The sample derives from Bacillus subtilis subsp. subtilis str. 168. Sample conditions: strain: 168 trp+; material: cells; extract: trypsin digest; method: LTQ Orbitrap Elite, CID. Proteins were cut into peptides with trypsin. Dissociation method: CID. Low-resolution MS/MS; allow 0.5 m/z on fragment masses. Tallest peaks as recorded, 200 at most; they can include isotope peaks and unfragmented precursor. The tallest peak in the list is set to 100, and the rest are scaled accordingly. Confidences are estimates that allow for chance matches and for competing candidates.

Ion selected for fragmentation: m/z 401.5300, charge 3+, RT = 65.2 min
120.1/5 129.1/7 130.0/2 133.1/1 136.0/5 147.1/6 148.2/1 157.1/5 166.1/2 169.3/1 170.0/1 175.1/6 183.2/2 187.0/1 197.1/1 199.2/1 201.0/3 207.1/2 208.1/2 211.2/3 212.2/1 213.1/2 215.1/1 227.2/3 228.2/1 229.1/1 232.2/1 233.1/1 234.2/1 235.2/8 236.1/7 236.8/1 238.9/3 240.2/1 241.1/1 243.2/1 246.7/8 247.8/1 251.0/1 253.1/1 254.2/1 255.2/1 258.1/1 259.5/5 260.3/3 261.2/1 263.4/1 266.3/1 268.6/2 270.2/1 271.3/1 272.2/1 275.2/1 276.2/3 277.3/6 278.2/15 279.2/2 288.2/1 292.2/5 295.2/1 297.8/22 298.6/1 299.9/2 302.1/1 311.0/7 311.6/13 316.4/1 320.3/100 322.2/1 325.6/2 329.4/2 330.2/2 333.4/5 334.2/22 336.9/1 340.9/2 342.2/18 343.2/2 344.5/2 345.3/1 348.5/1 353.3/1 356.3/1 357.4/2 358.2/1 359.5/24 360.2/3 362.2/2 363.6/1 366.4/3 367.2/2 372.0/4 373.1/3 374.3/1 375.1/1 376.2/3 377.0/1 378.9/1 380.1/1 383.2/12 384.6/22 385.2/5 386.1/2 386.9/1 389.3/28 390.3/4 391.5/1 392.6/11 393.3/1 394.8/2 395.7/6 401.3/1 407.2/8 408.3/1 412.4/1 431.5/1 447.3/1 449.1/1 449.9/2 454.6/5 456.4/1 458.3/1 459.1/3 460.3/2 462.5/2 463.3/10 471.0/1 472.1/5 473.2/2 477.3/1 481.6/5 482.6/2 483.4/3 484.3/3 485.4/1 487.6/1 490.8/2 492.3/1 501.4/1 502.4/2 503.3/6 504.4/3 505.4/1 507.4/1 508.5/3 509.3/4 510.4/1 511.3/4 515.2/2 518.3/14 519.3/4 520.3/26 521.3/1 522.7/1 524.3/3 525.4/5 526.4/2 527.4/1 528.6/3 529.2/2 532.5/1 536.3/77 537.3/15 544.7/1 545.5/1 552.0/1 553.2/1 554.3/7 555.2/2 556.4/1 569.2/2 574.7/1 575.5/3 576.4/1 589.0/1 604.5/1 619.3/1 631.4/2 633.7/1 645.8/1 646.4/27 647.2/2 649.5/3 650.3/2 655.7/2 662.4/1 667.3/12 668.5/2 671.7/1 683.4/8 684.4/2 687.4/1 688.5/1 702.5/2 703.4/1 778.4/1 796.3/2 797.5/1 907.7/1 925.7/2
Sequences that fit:
1. YKDLFEEMK 0.99
Chemical formula: C55H83N11O17S | Calculated monoisotopic mass: 1201.5689 Da | Precursor error: -0.6 ppm | Intensity explained: 29% | Backbone bonds with an ion: 5 of 8 | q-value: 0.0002 | Protein: Chaperone protein HtpG (htpG, P46208) | Organism: Bacillus subtilis | Measured neutral mass: 1201.568 Da
Explained peaks: 536.3 y4 | 520.3 b4 or y8++ | 334.2 b5++ | 342.2 y5++ | 278.2 y2 | 537.3 y4 isotope | 518.3 y4-H2O | 667.3 b5 | 463.3 b7++ | 683.4 y5 | 129.1 y1-H2O | 147.1 y1 | 120.1 F immonium | 292.2 b2 | 519.3 y4-H2O isotope | 668.5 b5 isotope | 268.6 y4++ | 684.4 y5 isotope